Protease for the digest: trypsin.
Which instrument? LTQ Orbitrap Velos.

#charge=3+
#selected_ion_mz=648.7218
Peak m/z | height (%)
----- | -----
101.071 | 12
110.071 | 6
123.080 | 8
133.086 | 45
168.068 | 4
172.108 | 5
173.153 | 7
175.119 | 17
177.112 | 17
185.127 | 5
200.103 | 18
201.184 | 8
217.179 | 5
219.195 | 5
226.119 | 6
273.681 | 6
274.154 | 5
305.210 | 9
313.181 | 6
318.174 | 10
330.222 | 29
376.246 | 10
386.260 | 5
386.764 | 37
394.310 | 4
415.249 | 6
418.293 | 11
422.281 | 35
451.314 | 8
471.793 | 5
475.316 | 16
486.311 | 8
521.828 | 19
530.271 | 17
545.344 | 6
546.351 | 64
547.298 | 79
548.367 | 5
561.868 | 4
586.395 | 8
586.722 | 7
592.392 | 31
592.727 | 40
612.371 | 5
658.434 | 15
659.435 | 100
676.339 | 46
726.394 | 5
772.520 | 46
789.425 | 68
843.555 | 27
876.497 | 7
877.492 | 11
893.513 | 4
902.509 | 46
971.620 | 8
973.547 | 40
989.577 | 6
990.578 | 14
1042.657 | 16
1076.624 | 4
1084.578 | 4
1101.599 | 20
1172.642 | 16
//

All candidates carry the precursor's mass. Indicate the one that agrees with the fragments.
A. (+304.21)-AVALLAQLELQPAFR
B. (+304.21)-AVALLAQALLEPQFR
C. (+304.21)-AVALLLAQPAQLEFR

Pick B, (+304.21)-AVALLAQALLEPQFR.

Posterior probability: 99%
Identified fragments: b4 at 659.435; y4 at 547.298; y6 at 789.425; b3 at 546.351; y7 at 902.509; b5 at 772.520; y5 at 676.339; y8 at 973.547; b6 at 843.555; y9 at 1101.599; int(AQ) at 200.103; y4-NH3 at 530.271; y1 at 175.119; y10 at 1172.642; b2 at 475.316; b8 at 1042.657; immonium Q at 101.071; b1 at 376.246; cleaved tag at 305.210; b7 at 971.620; int(PQ) at 226.119; int(AL) at 185.127; y4 2+ at 274.154; int(AQ-CO) at 172.108; y9-NH3 at 1084.578